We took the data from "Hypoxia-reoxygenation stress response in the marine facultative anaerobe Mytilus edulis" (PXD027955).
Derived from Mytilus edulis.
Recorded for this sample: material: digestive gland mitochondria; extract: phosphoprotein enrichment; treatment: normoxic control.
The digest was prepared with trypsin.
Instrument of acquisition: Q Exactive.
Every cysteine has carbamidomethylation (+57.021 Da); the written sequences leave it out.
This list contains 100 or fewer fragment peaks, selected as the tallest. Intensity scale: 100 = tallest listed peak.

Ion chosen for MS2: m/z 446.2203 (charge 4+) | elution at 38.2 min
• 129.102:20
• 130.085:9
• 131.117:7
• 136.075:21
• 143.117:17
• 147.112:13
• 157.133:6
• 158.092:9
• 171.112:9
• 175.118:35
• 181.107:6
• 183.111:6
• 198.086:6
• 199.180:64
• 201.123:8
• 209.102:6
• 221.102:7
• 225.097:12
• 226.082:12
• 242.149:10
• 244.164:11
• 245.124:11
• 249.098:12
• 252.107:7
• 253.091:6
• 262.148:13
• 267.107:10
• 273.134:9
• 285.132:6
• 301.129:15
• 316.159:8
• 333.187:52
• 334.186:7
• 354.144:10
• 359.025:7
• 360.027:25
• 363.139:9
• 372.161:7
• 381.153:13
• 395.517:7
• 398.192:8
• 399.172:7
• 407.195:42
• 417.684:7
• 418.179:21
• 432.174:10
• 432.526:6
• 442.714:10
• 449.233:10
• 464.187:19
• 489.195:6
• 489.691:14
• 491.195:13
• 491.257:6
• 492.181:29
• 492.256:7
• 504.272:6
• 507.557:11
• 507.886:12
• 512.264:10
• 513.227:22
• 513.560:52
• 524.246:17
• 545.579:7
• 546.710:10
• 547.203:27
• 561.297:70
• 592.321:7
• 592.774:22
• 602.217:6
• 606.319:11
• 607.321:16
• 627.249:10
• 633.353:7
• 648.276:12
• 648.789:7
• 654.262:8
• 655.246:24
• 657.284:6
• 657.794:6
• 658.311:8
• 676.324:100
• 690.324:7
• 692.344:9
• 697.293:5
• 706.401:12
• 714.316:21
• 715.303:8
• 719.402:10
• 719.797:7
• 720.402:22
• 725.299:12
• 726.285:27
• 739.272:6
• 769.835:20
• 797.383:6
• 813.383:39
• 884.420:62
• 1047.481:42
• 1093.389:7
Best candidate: LIQNEHYAHDDIASR
How sure: 99%
PTMs: none; Elemental formula: C76H116N24O26; Theoretical neutral mass: 1780.8493 Da; Backbone bonds with an ion: 10 of 14; Stretches of unproven order: L1-Q3, N4-E5, D11-I12
What each peak is: imm Y (136.075); y1-NH3 (158.092); y1 (175.118); int. AH-CO (181.107); a2 (199.180); int. AH (209.102); int. HD-CO (225.097); int. IQ (242.149); y2-NH3 (245.124); int. EH-H2O (249.098); int. HD (253.091); y2 (262.148); int. EH (267.107); int. HY-CO (273.134); int. HY (301.129); y3-NH3 (316.159); y3 (333.187); int. NEH-H2O (363.139); int. NEH (381.153); y10+++ (395.517); y7-H2O++ (398.192); y7++ (407.195); y8++ (442.714); y9++ (524.246); y5 (561.297); y10++ (592.774); y6-H2O (658.311); y6 (676.324); y12++ (714.316); y13-NH3++ (769.835); y7 (813.383); y8 (884.420); y9 (1047.481)